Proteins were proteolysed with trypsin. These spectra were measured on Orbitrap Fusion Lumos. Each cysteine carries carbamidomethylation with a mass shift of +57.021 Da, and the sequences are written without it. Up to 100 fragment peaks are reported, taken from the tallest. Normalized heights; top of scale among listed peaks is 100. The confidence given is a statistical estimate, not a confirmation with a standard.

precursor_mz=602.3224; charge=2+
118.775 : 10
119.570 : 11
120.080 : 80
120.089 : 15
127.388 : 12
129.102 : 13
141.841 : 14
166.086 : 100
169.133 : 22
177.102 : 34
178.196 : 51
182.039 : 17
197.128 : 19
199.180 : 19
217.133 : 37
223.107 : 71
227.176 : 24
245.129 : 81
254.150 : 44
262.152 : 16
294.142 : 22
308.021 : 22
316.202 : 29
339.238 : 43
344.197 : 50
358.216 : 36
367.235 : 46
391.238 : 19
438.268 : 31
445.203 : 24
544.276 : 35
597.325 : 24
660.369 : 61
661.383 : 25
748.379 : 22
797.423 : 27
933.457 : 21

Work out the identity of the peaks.
166.086 → y1 +F
223.107 → y2 +G
294.142 → y3 +A
660.369 → y7
445.203 → b4
544.276 → b5 +V
797.423 → b8 +PVG
254.150 → int. PVG
344.197 → int. PFV
367.235 → int. PVGI
438.268 → int. PVGIA
120.080 → F immonium

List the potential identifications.
EAPFVPVGIAGF
Est. probability: 99%